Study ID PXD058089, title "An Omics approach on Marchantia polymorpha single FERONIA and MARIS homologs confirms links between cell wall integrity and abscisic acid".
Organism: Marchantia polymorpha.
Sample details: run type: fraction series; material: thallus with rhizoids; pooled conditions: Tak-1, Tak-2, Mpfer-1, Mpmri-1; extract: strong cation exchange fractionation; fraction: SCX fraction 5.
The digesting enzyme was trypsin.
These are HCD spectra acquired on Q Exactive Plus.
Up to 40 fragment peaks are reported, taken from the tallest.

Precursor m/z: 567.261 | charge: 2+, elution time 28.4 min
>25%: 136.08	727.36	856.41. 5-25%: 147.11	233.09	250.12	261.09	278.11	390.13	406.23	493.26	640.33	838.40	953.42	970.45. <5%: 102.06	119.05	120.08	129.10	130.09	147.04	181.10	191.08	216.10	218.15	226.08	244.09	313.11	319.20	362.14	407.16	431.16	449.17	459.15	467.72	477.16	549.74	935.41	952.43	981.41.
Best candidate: YNESFSSTAK
Confidence in the match: firm, 99%
PTMs: none
Theoretical neutral mass: 1132.5037 Da
Share of listed intensity explained: 87%
Backbone bonds with an ion: 9 of 9
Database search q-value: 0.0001
Measured neutral mass: 1132.507 Da
Stretches of unproven order: none
Peak labels: 102.06 is imm(E), 120.08 is imm(F), 129.10 is y1-18, 130.09 is y1-17, 136.08 is imm(Y), 147.11 is y1, 216.10 is NE-28 internal, 218.15 is y2, 226.08 is NE-18 internal, 244.09 is NE internal, 250.12 is a2, 261.09 is b2-17, 278.11 is b2, 319.20 is y3, 390.13 is b3-17, 406.23 is y4, 407.16 is b3, 477.16 is b4-17, 493.26 is y5, 640.33 is y6, 727.36 is y7, 838.40 is y8-18, 856.41 is y8, 952.43 is y9-18, 953.42 is y9-17, 970.45 is y9